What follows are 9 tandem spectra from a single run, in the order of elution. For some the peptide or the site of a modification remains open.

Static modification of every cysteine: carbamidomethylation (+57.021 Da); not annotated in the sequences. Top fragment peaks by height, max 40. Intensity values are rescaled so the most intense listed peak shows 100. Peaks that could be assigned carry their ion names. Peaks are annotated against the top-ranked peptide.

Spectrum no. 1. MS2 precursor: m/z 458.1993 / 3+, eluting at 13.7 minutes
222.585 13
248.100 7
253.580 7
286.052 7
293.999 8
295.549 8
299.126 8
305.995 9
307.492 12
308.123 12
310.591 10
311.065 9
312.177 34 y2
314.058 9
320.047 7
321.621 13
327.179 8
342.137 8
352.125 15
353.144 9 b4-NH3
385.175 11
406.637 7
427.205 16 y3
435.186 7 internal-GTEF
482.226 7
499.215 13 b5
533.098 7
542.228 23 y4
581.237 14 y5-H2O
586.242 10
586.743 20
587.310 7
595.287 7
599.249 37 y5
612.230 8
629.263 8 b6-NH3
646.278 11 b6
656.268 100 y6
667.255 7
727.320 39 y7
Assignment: NPGTEFAGGDDHR - very high, 99%
Modified residues: none
Theoretical neutral mass: 1371.5804 Da
Precursor mass error: -3.1 ppm
Protein: Uncharacterized protein (CCNA_01520, A0A0H3C9L7)
Order not shown by the fragments: N1-E5, H12-R13

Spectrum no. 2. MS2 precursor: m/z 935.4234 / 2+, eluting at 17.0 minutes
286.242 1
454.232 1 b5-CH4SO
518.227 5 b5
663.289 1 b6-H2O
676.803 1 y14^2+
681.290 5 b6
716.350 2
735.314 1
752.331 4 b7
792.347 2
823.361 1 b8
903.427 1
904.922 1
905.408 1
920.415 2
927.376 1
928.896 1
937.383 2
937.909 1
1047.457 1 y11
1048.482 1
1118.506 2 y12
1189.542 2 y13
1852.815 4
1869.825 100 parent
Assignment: LGEAM(ox)YAAQQGSAEGGDAK - low, 60%

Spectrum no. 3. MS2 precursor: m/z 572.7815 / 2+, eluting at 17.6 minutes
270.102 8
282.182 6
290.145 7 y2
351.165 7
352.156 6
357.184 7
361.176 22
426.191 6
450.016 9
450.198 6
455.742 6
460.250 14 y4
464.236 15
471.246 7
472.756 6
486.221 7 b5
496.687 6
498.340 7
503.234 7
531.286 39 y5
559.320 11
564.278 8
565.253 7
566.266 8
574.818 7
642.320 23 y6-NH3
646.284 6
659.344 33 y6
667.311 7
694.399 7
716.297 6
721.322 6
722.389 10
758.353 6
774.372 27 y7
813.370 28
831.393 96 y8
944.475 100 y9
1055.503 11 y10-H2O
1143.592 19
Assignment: AELGDQAVADR - very high, 99%
Modified residues: none
Theoretical neutral mass: 1143.5520 Da
Precursor mass error: -3.1 ppm
Protein: Proline hydroxylase (CCNA_02573, A0A0H3C9F8)
Order not shown by the fragments: A1-E2, V8-A9, D10-R11

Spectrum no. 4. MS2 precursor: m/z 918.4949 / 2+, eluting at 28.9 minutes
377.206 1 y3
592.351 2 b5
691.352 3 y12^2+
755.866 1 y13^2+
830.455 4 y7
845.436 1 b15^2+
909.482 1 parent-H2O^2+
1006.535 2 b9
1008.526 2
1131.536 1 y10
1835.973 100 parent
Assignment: IVIEHLDADPEKVTEK - high, 90%
Modified residues: none
Theoretical neutral mass: 1834.9676 Da
Precursor mass error: +4.1 ppm
Protein: Acyl carrier protein (acpP, B8GVP4)
Order not shown by the fragments: I1-I3, D7-D9, P10-V13, T14-E15

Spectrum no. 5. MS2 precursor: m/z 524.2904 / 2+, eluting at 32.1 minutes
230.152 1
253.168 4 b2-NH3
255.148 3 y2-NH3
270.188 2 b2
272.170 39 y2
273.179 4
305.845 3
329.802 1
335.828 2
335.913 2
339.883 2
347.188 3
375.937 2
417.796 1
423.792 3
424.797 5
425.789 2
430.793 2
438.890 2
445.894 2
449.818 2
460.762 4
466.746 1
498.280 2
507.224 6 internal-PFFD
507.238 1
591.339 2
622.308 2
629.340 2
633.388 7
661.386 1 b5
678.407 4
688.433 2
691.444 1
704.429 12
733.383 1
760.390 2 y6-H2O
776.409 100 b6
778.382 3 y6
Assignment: LRPFFDPR - moderate, 70%

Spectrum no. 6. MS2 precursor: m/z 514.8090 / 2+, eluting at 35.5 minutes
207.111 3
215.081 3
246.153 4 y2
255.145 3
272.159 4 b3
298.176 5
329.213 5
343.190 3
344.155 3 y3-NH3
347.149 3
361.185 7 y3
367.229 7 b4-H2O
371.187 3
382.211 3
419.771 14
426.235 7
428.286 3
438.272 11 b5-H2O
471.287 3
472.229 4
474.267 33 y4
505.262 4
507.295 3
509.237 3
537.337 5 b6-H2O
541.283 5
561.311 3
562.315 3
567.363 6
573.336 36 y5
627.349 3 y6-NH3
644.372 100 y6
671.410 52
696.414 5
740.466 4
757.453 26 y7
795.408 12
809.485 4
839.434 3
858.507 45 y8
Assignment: AVTLAVIDAR - very high, 99%
Modified residues: none
Theoretical neutral mass: 1027.6026 Da
Precursor mass error: +0.8 ppm
Protein: DUF4136 domain-containing protein (CCNA_03437, A0A0H3CCA5)
Order not shown by the fragments: A1-V2, A9-R10

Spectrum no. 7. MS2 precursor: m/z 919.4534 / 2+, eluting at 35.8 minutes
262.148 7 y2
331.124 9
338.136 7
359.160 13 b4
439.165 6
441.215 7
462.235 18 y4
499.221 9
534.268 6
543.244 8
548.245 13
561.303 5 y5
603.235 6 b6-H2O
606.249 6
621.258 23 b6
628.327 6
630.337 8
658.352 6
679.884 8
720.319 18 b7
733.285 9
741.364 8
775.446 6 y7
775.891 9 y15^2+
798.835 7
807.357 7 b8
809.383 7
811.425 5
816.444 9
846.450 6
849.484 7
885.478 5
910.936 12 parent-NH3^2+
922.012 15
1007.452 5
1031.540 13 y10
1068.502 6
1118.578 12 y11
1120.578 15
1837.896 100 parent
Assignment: TGEAFDVSGQATLVAESR - very high, 99%
Modified residues: none
Theoretical neutral mass: 1836.8854 Da
Precursor mass error: +3.7 ppm
Protein: DUF4139 domain-containing protein (CCNA_01090, A0A0H3C8L8)
Order not shown by the fragments: T1-E3, F5-D6, G9-A11, T12-L13, A15-E16, S17-R18

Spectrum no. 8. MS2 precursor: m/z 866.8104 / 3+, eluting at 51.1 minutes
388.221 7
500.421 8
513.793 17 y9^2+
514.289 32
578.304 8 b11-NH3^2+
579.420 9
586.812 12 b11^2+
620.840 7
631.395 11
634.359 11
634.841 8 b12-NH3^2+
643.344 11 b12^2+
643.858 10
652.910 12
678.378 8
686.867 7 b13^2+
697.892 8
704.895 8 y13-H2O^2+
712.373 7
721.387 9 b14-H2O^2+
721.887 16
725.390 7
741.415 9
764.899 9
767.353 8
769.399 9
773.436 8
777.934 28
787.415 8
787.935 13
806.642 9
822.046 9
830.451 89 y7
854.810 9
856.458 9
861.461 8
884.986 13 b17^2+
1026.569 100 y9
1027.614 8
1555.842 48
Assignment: TDVTKLPTTNTLSSLPVPPSLFNR - very low, 30%; alternatively TDVTKLPTTNTISSLPVPPSLFNR - very low, 30%

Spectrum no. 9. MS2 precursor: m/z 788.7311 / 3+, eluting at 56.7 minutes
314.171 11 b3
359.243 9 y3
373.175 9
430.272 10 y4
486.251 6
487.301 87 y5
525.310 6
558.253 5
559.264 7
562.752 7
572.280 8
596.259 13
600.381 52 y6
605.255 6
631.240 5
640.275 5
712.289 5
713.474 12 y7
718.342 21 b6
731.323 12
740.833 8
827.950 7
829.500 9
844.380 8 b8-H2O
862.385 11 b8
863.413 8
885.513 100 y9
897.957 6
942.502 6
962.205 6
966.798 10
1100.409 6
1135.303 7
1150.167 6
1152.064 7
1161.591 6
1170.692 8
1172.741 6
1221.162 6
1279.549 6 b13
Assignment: EAIEQFGSSDSGASLGDILGAALR - high, 90%
Modified residues: none
Theoretical neutral mass: 2363.1605 Da
Precursor mass error: +4.6 ppm
Protein: 30S ribosomal protein S1 (CCNA_03702, A0A0H3CCW5)
Order not shown by the fragments: E1-I3, E4-F6, G7-S8, S9-A13, S14-L15, G16-D17, A22-R24

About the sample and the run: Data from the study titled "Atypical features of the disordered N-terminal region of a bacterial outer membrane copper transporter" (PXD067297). Organism of origin: Caulobacter vibrioides NA1000. Recorded for this sample: strain: NA1000; medium: PYE. The enzyme used for digestion was trypsin. The data come from timsTOF Pro.